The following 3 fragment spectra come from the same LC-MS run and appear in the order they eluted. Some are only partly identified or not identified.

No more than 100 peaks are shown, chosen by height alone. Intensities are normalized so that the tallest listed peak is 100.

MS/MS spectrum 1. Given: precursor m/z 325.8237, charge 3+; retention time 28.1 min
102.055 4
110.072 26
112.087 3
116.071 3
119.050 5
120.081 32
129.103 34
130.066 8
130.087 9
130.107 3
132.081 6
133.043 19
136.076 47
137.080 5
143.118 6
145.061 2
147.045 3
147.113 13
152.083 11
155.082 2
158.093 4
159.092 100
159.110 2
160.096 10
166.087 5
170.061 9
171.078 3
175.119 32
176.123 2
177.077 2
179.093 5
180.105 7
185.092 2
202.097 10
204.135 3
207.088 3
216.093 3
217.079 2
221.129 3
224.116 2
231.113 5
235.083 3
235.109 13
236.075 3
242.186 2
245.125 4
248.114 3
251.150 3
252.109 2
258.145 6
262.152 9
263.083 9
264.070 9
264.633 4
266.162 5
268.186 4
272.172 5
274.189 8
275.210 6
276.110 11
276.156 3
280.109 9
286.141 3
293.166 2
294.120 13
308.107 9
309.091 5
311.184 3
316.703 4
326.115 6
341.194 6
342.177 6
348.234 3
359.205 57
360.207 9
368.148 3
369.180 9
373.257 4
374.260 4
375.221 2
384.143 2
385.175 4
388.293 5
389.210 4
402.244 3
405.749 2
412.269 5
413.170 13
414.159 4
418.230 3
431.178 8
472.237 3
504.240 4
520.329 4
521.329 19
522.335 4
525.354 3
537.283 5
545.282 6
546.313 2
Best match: (ac)-HNHWPSR
Confidence in the match: more likely than not, 70%
What each peak is: 110.07 imm(H) | 112.09 imm(R-NH3) | 152.08 a1 | 158.09 y1-NH3 | 159.09 imm(W) | 160.10 imm(W) 13C | 175.12 y1 | 176.12 y1 13C | 180.11 y3++ | 185.09 int. PS | 207.09 b3-H2O++ | 216.09 b3++ | 224.12 int. NH-CO | 245.13 y2-NH3 | 252.11 int. NH | 262.15 y2 | 264.63 y4-NH3++ | 276.11 b2-H2O | 294.12 b2 | 341.19 y3-H2O | 342.18 y3-NH3 | 359.21 y3 | 360.21 y3 13C | 413.17 b3-H2O | 431.18 b3 | 545.28 y4

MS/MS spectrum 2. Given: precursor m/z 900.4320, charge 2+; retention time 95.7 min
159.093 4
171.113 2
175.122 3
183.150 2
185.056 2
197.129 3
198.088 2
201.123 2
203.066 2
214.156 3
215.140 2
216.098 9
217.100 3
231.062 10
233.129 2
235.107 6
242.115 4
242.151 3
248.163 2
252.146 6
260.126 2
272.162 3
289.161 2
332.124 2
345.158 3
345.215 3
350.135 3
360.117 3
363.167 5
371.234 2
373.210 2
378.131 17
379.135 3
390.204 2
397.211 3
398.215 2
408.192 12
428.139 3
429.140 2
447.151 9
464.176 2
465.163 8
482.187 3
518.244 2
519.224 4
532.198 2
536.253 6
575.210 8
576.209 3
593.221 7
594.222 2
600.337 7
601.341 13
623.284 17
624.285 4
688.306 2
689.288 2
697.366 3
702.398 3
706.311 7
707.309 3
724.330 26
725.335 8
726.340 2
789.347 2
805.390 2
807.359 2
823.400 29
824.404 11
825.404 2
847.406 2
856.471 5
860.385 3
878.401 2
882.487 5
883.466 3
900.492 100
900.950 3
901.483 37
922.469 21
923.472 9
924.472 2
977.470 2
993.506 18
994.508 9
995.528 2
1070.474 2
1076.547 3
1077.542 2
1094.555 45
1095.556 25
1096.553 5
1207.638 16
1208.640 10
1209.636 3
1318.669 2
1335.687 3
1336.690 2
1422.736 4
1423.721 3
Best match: DDFSQITAVVTSQC(cam)TK
Confidence in the match: almost certain, 99%
Chemical formula: C75H122N20O29S
Precursor mass error: +4.8 ppm
Share of listed intensity explained: 63%
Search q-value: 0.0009
Protein's organism: Bombyx mori
What each peak is: 171.11 int. AV | 197.13 int. IT-H2O | 198.09 int. SQ-H2O | 201.12 int. VT | 203.07 a2 | 214.16 int. QI-CO | 215.14 int. IT | 216.10 int. SQ | 217.10 int. FS-H2O | 231.06 b2 | 235.11 int. FS | 242.15 int. QI | 248.16 y2 | 272.16 int. TAV | 345.16 int. FSQ-H2O | 350.14 a3 | 360.12 b3-H2O | 363.17 int. FSQ | 378.13 b3 | 379.14 b3 13C | 408.19 y3 | 447.15 b4-H2O | 465.16 b4 | 518.24 y4-H2O | 519.22 y4-NH3 | 536.25 y4 | 575.21 b5-H2O | 576.21 b5-H2O 13C | 593.22 b5 | 594.22 b5 13C | 623.28 y5 | 624.29 y5 13C | 706.31 b6 | 707.31 b6 13C | 724.33 y6 | 725.34 y6 13C | 726.34 y6 13C2 | 789.35 b7-H2O | 805.39 y7-H2O | 807.36 b7 | 823.40 y7 | 824.40 y7 13C | 825.40 y7 13C2 | 860.39 b8-H2O | 922.47 y8 | 923.47 y8 13C | 924.47 y8 13C2 | 977.47 b9 | 993.51 y9 | 994.51 y9 13C | 1094.56 y10 | 1095.56 y10 13C | 1096.55 y10 13C2 | 1207.64 y11 | 1208.64 y11 13C | 1209.64 y11 13C2 | 1318.67 y12-NH3 | 1335.69 y12 | 1336.69 y12 13C | 1422.74 y13

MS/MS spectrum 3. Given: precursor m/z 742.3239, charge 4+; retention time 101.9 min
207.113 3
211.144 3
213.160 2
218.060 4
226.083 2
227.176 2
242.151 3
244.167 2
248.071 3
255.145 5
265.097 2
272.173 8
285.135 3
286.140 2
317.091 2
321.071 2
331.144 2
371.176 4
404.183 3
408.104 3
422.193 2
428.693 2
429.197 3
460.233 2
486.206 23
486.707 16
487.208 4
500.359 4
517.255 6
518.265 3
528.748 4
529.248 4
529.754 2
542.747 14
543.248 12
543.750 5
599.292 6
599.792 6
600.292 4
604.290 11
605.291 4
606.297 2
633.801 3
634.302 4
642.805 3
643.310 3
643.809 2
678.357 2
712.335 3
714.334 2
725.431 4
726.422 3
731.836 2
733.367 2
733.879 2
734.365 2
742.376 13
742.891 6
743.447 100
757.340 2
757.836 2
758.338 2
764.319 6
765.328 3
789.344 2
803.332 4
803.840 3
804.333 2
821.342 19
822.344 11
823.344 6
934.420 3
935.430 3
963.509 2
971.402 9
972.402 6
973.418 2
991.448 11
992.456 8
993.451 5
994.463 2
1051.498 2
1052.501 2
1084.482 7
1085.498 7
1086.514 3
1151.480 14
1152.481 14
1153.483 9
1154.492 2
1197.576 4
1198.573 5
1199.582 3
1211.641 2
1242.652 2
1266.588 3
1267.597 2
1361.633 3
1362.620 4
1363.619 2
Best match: HFHFSAEDLLSC(cam)C(cam)PIC(cam)GLGC(cam)SGGMPR selected as M+1
Confidence in the match: almost certain, 99%
Chemical formula: C124H189N37O38S5
Share of listed intensity explained: 61%
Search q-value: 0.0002
Protein's organism: Bombyx mori
What each peak is: 211.14 int. PI | 218.06 int. C(cam)G | 227.18 int. LL | 248.07 int. SC(cam) | 255.15 y2-NH3 | 272.17 y2 | 285.14 b2 | 321.07 int. C(cam)C(cam) | 331.14 int. IC(cam)G | 371.18 int. C(cam)PI | 404.18 b3-H2O | 408.10 int. SC(cam)C(cam) | 422.19 b3 | 428.69 b7++ | 429.20 int. AEDL | 460.23 y4 | 486.21 b8++ | 486.71 b8++ 13C | 487.21 b8++ 13C2 | 517.26 y5 | 542.75 b9++ | 543.25 b9++ 13C | 543.75 b9++ 13C2 | 599.29 b10++ | 599.79 b10++ 13C | 600.29 b10++ 13C2 | 604.29 y6 | 605.29 y6 13C | 606.30 y6 13C2 | 633.80 b11-H2O++ | 634.30 b11-H2O++ 13C | 642.81 b11++ | 643.31 b11++ 13C | 643.81 b11++ 13C2 | 764.32 y7 | 765.33 y7 13C | 803.33 y8-H2O | 804.33 y8-H2O 13C | 821.34 y8 | 822.34 y8 13C | 823.34 y8 13C2 | 934.42 y9 | 935.43 y9 13C | 971.40 b8 | 972.40 b8 13C | 991.45 y10 | 992.46 y10 13C | 993.45 y10 13C2 | 1084.48 b9 | 1151.48 y11 | 1152.48 y11 13C | 1153.48 y11 13C2 | 1154.49 y11 13C3 | 1197.58 b10 | 1198.57 b10 13C | 1199.58 b10 13C2 | 1266.59 b11-H2O | 1267.60 b11-H2O 13C | 1361.63 y13

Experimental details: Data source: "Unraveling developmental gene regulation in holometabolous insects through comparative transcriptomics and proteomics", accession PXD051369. Species sampled: Bombyx mori. Experimental condition: material: whole animal; time: pupa, day 3 post-pupation; stage: pupa. The protease used was trypsin. Spectra from Orbitrap Exploris 480, fragmentation method HCD.